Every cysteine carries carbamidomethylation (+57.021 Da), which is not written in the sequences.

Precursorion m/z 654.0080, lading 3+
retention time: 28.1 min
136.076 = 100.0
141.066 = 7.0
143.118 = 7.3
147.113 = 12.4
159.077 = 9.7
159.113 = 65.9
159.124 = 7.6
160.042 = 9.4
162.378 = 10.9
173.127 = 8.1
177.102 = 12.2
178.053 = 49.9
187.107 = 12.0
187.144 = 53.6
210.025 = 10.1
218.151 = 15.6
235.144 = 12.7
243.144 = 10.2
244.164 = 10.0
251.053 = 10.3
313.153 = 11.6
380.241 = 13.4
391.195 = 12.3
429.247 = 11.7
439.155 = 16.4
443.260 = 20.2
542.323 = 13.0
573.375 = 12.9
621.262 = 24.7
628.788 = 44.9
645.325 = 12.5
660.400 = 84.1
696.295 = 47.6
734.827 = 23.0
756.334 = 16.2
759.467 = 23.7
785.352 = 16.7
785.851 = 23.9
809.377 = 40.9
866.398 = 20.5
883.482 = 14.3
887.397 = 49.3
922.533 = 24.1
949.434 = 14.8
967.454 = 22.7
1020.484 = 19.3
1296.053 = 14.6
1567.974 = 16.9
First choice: DADHTVGLGTAYVSNKIAK, probability 99%
Modifications: none | Molecular formula: C85H138N24O29 | Theoretical neutral mass: 1959.0062 Da | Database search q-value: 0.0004 | Neutral mass: 1959.002 Da | Order taken from the database: D1-H4, T5-G7, N15-I17
Matched peaks:
immonium Y 136.076
y6 660.400
VS-CO internal 159.113
b7 696.295
b8 809.377
b6-H2O 621.262
y8 922.533
y7 759.467
b10 967.454
b9 866.398
SNKI internal 443.260
b11-H2O 1020.484
b4 439.155
y2 218.151
b10-H2O 949.434
y7++ 380.241
y5 573.375
y1 147.113
VS internal 187.107
VSNK internal 429.247
NK internal 243.144
a2 159.077

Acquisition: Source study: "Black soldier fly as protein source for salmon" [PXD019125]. The sample was obtained from Salmo salar. Recorded for this sample: material: skin mucus; time: 7 weeks of feeding. The proteins were cleaved with trypsin. MS/MS on Q Exactive, fragmentation by HCD.